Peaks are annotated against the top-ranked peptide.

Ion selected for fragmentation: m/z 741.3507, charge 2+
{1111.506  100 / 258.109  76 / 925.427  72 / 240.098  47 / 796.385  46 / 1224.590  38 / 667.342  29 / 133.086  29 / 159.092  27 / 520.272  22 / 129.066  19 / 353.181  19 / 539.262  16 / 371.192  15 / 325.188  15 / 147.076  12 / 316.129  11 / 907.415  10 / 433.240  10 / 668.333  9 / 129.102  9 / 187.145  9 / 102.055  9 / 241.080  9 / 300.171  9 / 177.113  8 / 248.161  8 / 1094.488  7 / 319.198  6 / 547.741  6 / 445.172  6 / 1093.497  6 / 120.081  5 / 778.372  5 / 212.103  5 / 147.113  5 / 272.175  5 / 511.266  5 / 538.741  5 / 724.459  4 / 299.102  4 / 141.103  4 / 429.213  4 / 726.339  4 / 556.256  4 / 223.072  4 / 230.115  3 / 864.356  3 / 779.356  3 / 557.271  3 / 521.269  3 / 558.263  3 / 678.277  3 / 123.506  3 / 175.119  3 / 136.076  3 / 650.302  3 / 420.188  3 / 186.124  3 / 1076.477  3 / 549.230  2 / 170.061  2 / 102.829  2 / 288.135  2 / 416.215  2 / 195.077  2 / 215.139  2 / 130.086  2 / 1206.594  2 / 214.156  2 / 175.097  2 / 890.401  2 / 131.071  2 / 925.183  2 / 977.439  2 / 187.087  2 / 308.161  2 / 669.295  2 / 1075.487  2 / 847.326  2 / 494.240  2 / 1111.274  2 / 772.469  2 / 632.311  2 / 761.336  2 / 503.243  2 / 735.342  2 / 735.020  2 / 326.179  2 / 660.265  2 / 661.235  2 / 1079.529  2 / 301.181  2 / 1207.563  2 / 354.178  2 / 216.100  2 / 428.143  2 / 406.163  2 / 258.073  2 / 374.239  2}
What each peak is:
y1+ +K 147.113
y2+ +T 248.161
y3+ +A 319.198
y4+ +N 433.240
y5+ +S 520.272
y6+ +F 667.342
y7+ +E 796.385
y8+ +E 925.427
y9+ +W 1111.506
y9++ 556.256
y10+ +I 1224.590
b2+ +EQ 258.109
b3+ +I 371.192
b4+ +W 557.271
y1-H2O+ 129.102
y1-NH3+ 130.086
y4-NH3+ 416.215
y5-NH3+ 503.243
y7-H2O+ 778.372
y7-NH3+ 779.356
y8-H2O+ 907.415
y9-H2O+ 1093.497
y9-NH3+ 1094.488
y9-NH3++ 547.741
y10-NH3+ 1207.563
b2-H2O+ 240.098
b2-NH3+ 241.080
b3-H2O+ 353.181
b4-H2O+ 539.262
b5-NH3+ 669.295
a1+ 102.055
a2+ 230.115
int IW-CO 272.175
int WE-CO 288.135
int IW 300.171
int WE 316.129
int EEF 406.163
int FSNA 420.188
int IWE 429.213
int WEE 445.172
immonium F 120.081
immonium W 159.092
Proposed peptide: EQIWEEFSNATK
Posterior probability: 99%
Formula: C66H96N16O23
Error: +2.3 ppm
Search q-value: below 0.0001
Precursor neutral mass: 1480.687 Da
Stretches of unproven order: E1-Q2

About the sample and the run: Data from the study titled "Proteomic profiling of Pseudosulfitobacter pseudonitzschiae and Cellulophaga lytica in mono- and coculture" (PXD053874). Species in the dataset: Cellulophaga lytica and Pseudosulfitobacter pseudonitzschiae. Digestion enzyme: trypsin. Fragment spectra were generated by HCD and measured on Orbitrap Exploris 480.